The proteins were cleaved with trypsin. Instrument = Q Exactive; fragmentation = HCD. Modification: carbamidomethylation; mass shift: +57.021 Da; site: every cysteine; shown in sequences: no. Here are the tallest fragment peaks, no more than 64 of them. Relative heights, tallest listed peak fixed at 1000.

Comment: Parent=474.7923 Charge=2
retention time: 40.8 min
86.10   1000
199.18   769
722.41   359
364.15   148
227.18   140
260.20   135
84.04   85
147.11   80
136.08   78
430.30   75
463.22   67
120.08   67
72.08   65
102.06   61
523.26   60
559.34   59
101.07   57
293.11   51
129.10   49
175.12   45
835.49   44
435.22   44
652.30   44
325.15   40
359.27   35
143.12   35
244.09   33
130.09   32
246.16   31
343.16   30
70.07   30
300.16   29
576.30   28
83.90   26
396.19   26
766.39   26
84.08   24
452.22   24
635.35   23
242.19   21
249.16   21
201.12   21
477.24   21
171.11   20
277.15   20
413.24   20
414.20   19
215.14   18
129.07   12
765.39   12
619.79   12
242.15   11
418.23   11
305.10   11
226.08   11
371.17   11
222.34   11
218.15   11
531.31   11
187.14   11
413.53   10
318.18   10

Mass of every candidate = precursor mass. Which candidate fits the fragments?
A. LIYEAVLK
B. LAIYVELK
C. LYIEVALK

Chosen: A (LIYEAVLK).

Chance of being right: 99%
Peaks accounted for: immonium L/I at 86.10, a2 at 199.18, y6 at 722.41, internal-YEA at 364.15, b2 at 227.18, y2 at 260.20, immonium E-18 at 84.04, y1 at 147.11, immonium Y at 136.08, y4 at 430.30, internal-YEAV at 463.22, immonium V at 72.08, immonium E at 102.06, y5 at 559.34, internal-YE at 293.11, y1-18 at 129.10, y7 at 835.49, y3 at 359.27, internal-AV-28 at 143.12, y1-17 at 130.09, internal-EAV at 300.16, immonium K-17 at 84.08, y2-18 at 242.19, internal-IY-28 at 249.16, internal-IYEA at 477.24, internal-AV at 171.11, internal-IY at 277.15, internal-EAVL at 413.24
Apparently also in the isolation window: ENVALQLEANYR, 3+, precursor 473.91. Ions: y1 at 175.12, b2 at 244.09, b3 at 343.16, b4 at 414.20, y3 at 452.22, y4 at 523.26, y5 at 652.30, y6 at 765.39